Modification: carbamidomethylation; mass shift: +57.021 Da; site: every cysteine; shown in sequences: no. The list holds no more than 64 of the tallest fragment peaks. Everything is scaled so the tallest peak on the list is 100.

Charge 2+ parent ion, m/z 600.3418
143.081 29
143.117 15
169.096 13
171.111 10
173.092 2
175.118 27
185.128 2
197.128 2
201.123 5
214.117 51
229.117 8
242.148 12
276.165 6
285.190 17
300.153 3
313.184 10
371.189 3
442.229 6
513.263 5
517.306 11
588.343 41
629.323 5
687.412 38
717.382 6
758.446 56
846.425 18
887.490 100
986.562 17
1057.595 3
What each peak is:
y1	175.118
y2	276.165
y4	517.306
y5	588.343
y6	687.412
y7	758.446
y8	887.490
y9	986.562
y10	1057.595
b2	143.081
b3	214.117
b4	313.184
b5	442.229
b6	513.263
a4	285.190
AV-CO internal	143.117
AV internal	171.111
VE-CO internal	201.123
VE internal	229.117
QL internal	242.148
AVE internal	300.153
AAVE internal	371.189
ID: AAAVEAVAQLTR [0.99]
PTMs: none
Elemental formula: C51H90N16O17
Precursor error: +1.7 ppm

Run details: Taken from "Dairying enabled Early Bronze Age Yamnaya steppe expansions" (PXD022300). Conditions of this sample: organism: Homo sapiens; material: dental calculus (ancient). Proteins were digested with trypsin. Analysis was carried out on Q Exactive HF.